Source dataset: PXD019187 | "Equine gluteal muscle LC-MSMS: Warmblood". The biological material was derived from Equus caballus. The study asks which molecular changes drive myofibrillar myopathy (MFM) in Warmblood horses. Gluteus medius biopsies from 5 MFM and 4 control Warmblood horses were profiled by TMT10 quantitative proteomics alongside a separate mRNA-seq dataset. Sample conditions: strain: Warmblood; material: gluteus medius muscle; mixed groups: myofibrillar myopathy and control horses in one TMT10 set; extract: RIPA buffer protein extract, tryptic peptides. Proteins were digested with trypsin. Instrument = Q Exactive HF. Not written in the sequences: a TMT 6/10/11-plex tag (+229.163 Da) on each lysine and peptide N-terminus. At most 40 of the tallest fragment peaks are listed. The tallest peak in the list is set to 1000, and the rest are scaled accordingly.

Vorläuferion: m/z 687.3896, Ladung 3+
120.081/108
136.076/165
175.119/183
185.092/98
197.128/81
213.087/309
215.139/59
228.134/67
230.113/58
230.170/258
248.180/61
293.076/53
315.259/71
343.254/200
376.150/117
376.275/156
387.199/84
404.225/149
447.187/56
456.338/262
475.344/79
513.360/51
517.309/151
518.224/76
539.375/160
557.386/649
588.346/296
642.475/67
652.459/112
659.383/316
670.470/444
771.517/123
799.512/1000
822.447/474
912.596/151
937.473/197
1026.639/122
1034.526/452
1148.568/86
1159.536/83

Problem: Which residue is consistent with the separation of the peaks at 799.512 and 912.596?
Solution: With a residue mass of 113.084, leucine or isoleucine (L/I) matches the gap of 113.084.

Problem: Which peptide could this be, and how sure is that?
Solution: LLTIEINPDYAAITQR
Match confidence: 99%

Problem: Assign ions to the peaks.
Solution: 136.076 (imm Y); 175.119 (y1); 185.092 (PD-CO internal); 197.128 (LT-H2O internal); 213.087 (PD internal); 215.139 (LT internal); 228.134 (IN internal); 230.113 (TQ internal); 230.170 (whole tag); 315.259 (a1); 343.254 (b1); 376.150 (PDY internal); 387.199 (y3-NH3); 404.225 (y3); 447.187 (PDYA internal); 456.338 (b2); 517.309 (y4); 518.224 (PDYAA internal); 539.375 (b3-H2O); 557.386 (b3); 588.346 (y5); 642.475 (a4); 652.459 (b4-H2O); 659.383 (y6); 670.470 (b4); 771.517 (a5); 799.512 (b5); 822.447 (y7); 912.596 (b6); 937.473 (y8); 1026.639 (b7); 1034.526 (y9); 1148.568 (y10)

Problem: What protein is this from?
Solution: Catechol O-methyltransferase (COMT, Q5H879), residues 133 to 148 (not unique: other genes encoding it, 8).

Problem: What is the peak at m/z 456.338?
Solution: Ion b2 is the peak at m/z 456.338: the first 2 residues (LL), charge 1+.

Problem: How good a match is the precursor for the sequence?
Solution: Calculation gives m/z 687.3912, hence an error of -2.3 ppm.